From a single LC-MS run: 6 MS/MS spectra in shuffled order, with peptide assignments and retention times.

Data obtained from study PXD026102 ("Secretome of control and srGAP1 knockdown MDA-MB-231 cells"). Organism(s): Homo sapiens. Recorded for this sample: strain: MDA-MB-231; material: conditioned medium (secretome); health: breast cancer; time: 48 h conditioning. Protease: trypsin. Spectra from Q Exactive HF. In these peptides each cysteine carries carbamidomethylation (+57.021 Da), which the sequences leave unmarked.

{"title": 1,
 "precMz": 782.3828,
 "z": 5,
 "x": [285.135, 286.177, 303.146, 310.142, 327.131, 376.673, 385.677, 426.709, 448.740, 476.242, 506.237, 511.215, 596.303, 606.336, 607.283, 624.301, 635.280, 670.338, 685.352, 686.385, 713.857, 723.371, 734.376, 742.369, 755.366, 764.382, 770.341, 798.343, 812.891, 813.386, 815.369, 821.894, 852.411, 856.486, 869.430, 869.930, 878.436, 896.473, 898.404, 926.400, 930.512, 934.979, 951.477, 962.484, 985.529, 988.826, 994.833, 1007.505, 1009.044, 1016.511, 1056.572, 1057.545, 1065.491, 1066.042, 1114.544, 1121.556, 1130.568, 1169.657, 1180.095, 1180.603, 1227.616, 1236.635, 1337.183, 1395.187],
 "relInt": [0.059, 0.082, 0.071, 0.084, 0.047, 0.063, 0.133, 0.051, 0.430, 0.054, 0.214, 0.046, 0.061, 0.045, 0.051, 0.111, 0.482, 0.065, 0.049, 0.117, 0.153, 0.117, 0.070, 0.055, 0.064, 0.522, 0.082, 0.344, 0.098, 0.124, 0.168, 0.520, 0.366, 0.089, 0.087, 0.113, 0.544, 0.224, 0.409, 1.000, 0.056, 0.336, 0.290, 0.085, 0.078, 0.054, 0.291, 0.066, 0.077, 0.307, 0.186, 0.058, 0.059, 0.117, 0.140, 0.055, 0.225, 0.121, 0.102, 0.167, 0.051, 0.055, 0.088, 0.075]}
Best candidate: YRADEYQPPDGGSLVEVYLLDTSIQSDHREIEGR
Posterior probability: 99%
Fragment assignments: y7 (896.473), y7^2 (448.740), y11^2 (670.338), y12^2 (713.857), y12^3 (476.242), y13^2 (764.382), y14^2 (821.894), y15^2 (878.436), y16^2 (934.979), y17^2 (1016.511), y18^2 (1066.042), y19^2 (1130.568), y20^2 (1180.095), y21^2 (1236.635), y24^2 (1337.183), y26^3 (962.484), y27^3 (994.833), b4 (506.237), b5 (635.280), b6 (798.343), b7 (926.400), y14-18^2 (812.891), y14-17^2 (813.386), y15-18^2 (869.430), y15-17^2 (869.930), y17-18^2 (1007.505), y19-18^2 (1121.556), b2-17 (303.146), a5 (607.283), a7 (898.404), int PPD (310.142), int PDGG (327.131), int PPDGGS (511.215), y20^2 iso1 (1180.603)
Elution time: 63.1 minutes

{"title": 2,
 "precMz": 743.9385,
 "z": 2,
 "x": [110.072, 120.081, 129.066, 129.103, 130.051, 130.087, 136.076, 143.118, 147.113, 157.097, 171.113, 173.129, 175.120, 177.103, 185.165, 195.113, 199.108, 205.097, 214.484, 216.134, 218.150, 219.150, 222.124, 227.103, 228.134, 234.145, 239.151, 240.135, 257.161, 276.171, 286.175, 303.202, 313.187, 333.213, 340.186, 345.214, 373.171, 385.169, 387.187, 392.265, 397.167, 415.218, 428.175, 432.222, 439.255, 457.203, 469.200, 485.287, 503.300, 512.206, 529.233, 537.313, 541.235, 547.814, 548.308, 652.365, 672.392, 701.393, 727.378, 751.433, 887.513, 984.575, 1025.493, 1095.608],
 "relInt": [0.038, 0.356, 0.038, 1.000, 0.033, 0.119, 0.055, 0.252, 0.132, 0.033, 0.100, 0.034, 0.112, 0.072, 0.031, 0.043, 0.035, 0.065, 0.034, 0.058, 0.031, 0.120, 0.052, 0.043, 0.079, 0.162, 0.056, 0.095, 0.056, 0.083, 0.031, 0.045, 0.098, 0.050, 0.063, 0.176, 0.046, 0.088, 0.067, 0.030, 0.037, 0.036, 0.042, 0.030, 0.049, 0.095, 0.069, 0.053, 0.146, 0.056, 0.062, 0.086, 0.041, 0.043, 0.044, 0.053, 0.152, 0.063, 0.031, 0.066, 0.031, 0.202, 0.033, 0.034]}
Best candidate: VFKQPSKPEIVSK
Posterior probability: 99%
Fragment assignments: y1 (147.113), y2 (234.145), y3 (333.213), y6 (672.392), y8 (887.513), y9 (984.575), b4 (503.300), y1-18 (129.103), y1-17 (130.087), y2-18 (216.134), y10-17 (1095.608), y10-18^2 (547.814), y10-17^2 (548.308), b4-18 (485.287), a2 (219.150), int PSK (313.187), int PEI (340.186), int PEIV (439.255), int PSKPEI (652.365), imm(F) (120.081)
Elution time: 25.4 minutes

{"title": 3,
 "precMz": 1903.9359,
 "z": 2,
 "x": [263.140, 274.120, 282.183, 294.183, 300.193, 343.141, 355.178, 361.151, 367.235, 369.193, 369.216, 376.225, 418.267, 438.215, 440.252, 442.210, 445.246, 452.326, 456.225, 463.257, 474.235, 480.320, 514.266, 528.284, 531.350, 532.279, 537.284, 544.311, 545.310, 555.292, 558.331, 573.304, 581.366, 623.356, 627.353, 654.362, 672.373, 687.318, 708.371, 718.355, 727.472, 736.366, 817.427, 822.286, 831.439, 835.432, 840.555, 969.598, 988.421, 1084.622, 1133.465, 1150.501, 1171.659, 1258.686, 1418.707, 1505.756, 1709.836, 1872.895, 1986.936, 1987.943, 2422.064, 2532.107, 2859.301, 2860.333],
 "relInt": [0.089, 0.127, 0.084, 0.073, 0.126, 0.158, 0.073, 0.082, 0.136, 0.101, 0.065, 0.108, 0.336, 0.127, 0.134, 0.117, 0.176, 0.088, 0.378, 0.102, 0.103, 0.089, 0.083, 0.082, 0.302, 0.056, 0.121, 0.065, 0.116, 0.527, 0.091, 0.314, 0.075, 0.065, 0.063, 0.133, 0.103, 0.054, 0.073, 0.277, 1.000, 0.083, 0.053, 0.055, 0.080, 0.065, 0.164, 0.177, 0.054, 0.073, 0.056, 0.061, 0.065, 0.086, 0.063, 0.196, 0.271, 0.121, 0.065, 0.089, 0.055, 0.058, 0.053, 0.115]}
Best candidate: VSWSLVYLPTIQSCWNYGFSCSSDELPVLGLTK
Posterior probability: 99%
Fragment assignments: y4 (418.267), y5 (531.350), y7 (727.472), y8 (840.555), y9 (969.598), y10 (1084.622), y11 (1171.659), y12 (1258.686), y13 (1418.707), y14 (1505.756), y16 (1709.836), y17 (1872.895), y18 (1986.936), y25 (2859.301), b5 (573.304), b6 (672.373), b7 (835.432), b3-18 (355.178), b4-18 (442.210), b5-18 (555.292), b6-18 (654.362), b7-18 (817.427), b21-17 (2532.107), a5 (545.310), int VY (263.140), int SW (274.120), int SLV-18 (282.183), int SLV (300.193), int SWS-18 (343.141), int SWS (361.151), int PVLG (367.235), int LVY (376.225), int PTIQ (440.252), int SLVY (463.257), int SWSL (474.235), int PVLGL (480.320), int PVLGLT (581.366), y18 iso1 (1987.943)
Elution time: 85.4 minutes

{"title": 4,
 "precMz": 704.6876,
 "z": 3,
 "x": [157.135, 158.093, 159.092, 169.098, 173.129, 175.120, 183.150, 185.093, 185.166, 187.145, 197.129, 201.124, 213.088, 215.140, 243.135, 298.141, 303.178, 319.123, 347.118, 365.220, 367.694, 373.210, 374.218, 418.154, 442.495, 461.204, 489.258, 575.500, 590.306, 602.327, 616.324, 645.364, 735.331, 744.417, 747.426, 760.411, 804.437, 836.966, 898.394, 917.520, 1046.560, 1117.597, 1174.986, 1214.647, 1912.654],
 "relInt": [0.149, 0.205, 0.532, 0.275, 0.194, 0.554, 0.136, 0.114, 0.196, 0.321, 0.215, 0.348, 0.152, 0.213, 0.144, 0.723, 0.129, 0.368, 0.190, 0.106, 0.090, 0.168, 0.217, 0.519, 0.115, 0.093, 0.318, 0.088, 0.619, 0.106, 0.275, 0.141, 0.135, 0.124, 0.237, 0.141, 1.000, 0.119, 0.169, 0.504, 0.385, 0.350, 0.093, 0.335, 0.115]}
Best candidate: CWALGFYPAEITLTWQR
Posterior probability: 99%
Fragment assignments: y1 (175.120), y2 (303.178), y3 (489.258), y4 (590.306), y6 (804.437), y7 (917.520), y8 (1046.560), y9 (1117.597), y10 (1214.647), b2 (347.118), b3 (418.154), b6 (735.331), b7 (898.394), y1-17 (158.093), a2 (319.123), int PA (169.098), int IT-28 (187.145), int IT-18 (197.129), int IT (215.140), int EI (243.135), int PAE (298.141), int YPAE (461.204), imm(W) (159.092)
Elution time: 78.2 minutes

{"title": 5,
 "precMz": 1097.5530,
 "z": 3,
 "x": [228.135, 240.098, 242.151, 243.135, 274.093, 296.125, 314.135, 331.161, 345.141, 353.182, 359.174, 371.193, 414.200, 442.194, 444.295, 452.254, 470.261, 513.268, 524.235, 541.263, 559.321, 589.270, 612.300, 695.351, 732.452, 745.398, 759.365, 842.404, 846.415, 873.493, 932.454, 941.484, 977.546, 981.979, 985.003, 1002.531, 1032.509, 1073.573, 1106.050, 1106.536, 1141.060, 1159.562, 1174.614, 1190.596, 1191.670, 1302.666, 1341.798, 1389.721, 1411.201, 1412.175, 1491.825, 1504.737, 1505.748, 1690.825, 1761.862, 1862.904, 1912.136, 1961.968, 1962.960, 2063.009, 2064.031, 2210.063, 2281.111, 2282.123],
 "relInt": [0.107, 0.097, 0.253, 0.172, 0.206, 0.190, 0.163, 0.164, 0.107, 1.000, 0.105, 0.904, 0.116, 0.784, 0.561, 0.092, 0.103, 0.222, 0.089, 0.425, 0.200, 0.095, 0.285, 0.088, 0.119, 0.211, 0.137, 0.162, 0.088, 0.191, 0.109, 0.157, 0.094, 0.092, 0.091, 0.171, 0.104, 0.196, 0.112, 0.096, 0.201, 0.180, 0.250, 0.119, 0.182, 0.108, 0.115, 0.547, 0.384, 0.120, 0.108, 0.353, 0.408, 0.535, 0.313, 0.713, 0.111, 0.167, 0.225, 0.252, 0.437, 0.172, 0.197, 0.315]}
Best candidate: ELQVPSEQVAFTVTAWDSQTAEKWDAVVR
Posterior probability: 99%
Fragment assignments: y4 (444.295), y5 (559.321), y6 (745.398), y7 (873.493), y8 (1002.531), y9 (1073.573), y10 (1174.614), y11 (1302.666), y12 (1389.721), y12^2 (695.351), y13 (1504.737), y14 (1690.825), y15 (1761.862), y16 (1862.904), y17 (1961.968), y18 (2063.009), y19 (2210.063), y20 (2281.111), y20^2 (1141.060), y21^2 (1190.596), y25^2 (1411.201), b2 (243.135), b3 (371.193), b4 (470.261), b3-18 (353.182), b4-18 (452.254), int QV (228.135), int LQ (242.151), int PSE-18 (296.125), int PSE (314.135), int SEQ (345.141), int TAW (359.174), int PSEQ (442.194), int PSEQV (541.263), int PSEQVA (612.300), y13 iso1 (1505.748), y17 iso1 (1962.960), y20 iso1 (2282.123)
Elution time: 72.2 minutes

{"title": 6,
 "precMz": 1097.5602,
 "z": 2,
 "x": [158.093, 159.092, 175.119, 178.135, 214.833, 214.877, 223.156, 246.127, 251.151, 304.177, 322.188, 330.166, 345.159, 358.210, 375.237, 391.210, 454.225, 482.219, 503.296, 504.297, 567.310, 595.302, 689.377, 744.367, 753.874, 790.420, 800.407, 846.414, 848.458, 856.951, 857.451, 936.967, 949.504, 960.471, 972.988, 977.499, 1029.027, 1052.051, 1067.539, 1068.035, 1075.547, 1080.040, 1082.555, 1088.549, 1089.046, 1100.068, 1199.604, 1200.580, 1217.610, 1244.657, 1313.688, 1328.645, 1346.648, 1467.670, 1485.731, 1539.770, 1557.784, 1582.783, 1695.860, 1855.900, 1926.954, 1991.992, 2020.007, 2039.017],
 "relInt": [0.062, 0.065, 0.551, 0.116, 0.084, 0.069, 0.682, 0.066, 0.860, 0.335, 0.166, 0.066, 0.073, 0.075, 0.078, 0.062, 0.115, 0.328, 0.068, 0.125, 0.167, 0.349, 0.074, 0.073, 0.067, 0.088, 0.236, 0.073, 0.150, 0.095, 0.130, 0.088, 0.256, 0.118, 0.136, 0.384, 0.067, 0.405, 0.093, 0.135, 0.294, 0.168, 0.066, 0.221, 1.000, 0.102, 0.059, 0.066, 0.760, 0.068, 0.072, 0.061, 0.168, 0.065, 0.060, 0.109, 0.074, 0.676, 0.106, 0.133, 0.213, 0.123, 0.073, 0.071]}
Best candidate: HLACLPREPGLCTWQSLR
Posterior probability: 99%
Fragment assignments: y1 (175.119), y3 (375.237), y4 (503.296), y5 (689.377), y6 (790.420), y10 (1217.610), y11 (1346.648), y13^2 (800.407), y14^2 (856.951), y15^2 (936.967), y17^2 (1029.027), b2 (251.151), b3 (322.188), b4 (482.219), b5 (595.302), b7 (848.458), b8 (977.499), b11 (1244.657), b14^2 (846.414), b17 (2020.007), y1-17 (158.093), y3-17 (358.210), y10-18 (1199.604), y10-17 (1200.580), y11-18 (1328.645), y12-17 (1485.731), y13-17 (1582.783), y14-17 (1695.860), y15-17 (1855.900), y16-17 (1926.954), y17-18 (2039.017), b3-18 (304.177), b8-17 (960.471), b13-18^2 (744.367), a2 (223.156), a4 (454.225), a5 (567.310), a8 (949.504), a17 (1991.992), p-18^2 (1088.549), p-17^2 (1089.046), int LAC (345.159), imm(W) (159.092), y14^2 iso1 (857.451)
Elution time: 48.2 minutes